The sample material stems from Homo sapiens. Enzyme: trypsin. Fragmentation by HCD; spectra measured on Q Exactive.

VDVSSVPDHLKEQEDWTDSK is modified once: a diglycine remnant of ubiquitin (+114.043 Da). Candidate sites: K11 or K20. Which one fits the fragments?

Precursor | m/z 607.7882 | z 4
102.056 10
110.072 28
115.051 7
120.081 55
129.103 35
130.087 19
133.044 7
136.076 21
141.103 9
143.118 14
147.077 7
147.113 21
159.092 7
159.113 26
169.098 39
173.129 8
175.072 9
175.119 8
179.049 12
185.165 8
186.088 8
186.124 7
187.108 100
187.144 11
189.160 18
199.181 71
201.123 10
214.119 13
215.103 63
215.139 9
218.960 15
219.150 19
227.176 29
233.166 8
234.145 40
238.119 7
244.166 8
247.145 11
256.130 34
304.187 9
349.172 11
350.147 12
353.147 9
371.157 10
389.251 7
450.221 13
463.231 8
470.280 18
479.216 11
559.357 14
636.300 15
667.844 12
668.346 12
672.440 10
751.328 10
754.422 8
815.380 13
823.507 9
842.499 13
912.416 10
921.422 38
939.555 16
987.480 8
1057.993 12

The ion evidence from y1 at 147.113, y2 at 234.145 and y5 at 636.300 matches a modified K11 and not a modification on K20. It sits on K11: VDVSSVPDHLK[GG]EQEDWTDSK.

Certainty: confident
Identified fragments: 102.056 is imm. E, 110.072 is imm. H, 129.103 is y1-H2O, 130.087 is y1-NH3, 147.113 is y1, 159.092 is imm. W, 187.108 is a2, 215.103 is b2, 234.145 is y2, 349.172 is y3, 350.147 is int. PDH, 450.221 is y4, 463.231 is int. PDHL, 636.300 is y5, 751.328 is y6, 815.380 is y12^2, 912.416 is y14-H2O^2, 921.422 is y14^2, 1057.993 is y17^2